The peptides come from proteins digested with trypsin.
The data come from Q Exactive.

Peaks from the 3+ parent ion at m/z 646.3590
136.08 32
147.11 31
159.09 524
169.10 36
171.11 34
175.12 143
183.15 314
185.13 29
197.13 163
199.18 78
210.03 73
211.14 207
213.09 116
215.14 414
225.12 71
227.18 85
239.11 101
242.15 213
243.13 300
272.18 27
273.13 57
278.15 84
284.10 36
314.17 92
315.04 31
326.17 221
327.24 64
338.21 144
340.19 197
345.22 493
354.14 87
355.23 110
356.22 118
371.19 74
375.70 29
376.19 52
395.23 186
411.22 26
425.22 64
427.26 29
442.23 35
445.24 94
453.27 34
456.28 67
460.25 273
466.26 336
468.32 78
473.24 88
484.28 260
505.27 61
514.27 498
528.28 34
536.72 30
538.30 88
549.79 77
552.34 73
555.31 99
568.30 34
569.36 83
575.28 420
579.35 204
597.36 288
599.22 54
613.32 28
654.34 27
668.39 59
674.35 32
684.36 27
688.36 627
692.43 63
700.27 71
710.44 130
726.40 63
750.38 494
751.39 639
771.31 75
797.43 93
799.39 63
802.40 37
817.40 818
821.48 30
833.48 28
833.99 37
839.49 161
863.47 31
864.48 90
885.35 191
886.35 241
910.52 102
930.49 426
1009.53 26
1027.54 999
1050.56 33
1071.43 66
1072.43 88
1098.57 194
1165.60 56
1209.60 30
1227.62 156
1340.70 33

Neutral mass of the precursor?
Applying (m/z − 1.00728) × 3 yields 1936.055 Da.

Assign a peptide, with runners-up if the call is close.
EILGALLEAPLELDDGLR
ID confidence: 99%

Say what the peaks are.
{"169.10": "int(AP)", "171.11": "int(LG)", "175.12": "y1", "183.15": "int(PL-CO)", "185.13": "int(AL)", "199.18": "int(IL-CO)", "211.14": "int(PL)", "215.14": "a2", "225.12": "b2-H2O", "227.18": "int(IL)", "242.15": "int(LGA)", "243.13": "b2", "314.17": "int(LEA)", "338.21": "b3-H2O", "340.19": "int(PLE)", "345.22": "y3", "355.23": "int(ILGA)", "356.22": "b3", "395.23": "b4-H2O", "411.22": "int(LEAP)", "427.26": "int(ALLE)", "453.27": "int(PLEL)", "456.28": "a5", "460.25": "y4", "466.26": "b5-H2O", "484.28": "b5", "505.27": "y9-H2O 2+", "514.27": "y9 2+", "549.79": "y10 2+", "568.30": "int(PLELD)", "569.36": "a6", "575.28": "y5", "579.35": "b6-H2O", "597.36": "b6", "688.36": "y6", "692.43": "b7-H2O", "710.44": "b7", "799.39": "y7-H2O", "817.40": "y7", "821.48": "b8-H2O", "839.49": "b8", "910.52": "b9", "930.49": "y8", "1009.53": "y9-H2O", "1027.54": "y9", "1098.57": "y10", "1209.60": "y11-H2O", "1227.62": "y11", "1340.70": "y12"}
Another precursor seems to contribute: THDMNTANWIPDLFMK, 3+, precursor 645.30. Ions: y1 147.11, b2 239.11, y2 278.15, b3 354.14, y3 425.22, y4 538.30, b5 599.22, b6 700.27, y6 750.38, b7 771.31, y7 863.47, b8 885.35, b9 1071.43